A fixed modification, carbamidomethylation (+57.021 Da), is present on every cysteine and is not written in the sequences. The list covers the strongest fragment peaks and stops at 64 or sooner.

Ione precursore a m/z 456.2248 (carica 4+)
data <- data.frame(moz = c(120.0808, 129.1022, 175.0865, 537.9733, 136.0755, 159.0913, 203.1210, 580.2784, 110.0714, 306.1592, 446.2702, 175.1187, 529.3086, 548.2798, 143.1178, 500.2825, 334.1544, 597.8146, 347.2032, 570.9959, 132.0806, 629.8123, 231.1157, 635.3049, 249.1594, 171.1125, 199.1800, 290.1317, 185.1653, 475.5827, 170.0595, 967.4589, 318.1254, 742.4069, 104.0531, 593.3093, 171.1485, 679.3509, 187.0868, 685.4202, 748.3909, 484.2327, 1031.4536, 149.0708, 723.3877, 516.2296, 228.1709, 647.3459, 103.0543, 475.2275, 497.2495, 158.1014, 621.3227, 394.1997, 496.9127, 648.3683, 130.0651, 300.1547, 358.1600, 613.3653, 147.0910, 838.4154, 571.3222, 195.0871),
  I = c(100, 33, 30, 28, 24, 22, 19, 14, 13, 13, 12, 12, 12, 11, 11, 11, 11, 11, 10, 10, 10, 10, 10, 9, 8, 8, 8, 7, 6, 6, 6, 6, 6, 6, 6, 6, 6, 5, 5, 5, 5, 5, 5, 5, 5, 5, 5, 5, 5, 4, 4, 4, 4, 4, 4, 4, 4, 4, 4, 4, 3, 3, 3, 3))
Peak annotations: y1 +R = 175.1187, y3 +TA = 347.2032, y4 +V = 446.2702, y5 +M(+15.99) = 593.3093, y7^2 +GH = 394.1997, y9 +ED = 1031.4536, y9^2 = 516.2296, y10^2 +K = 580.2784, y11^2 +V = 629.8123, y12^2 +V = 679.3509, y13^3 +M = 496.9127, b2 +FW = 334.1544, y5-64 = 529.3086, y7-64 = 723.3877, y8-64 = 838.4154, y9-64 = 967.4589, y9-64^2 = 484.2327, y10-64^2 = 548.2798, y11-64^2 = 597.8146, y12-64^2 = 647.3459, a2 = 306.1592, imm M = 104.0531, imm H = 110.0714, imm F = 120.0808, imm W = 159.0913, y13^3 isotope = 497.2495
First choice: FWMVVKEDGHM(+15.99)VTAR - 99%
Mods: oxidation on M11 | Error: -0.1 ppm | Matched intensity: 48% | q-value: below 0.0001 | Neutral mass: 1820.870 Da

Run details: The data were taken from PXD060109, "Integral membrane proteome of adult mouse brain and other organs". Derived from Mus musculus. Experimental condition: genotype: wild type; material: kidney; extract: integral membrane fraction (carbonate-extracted); time: adult. Digestion was done with trypsin.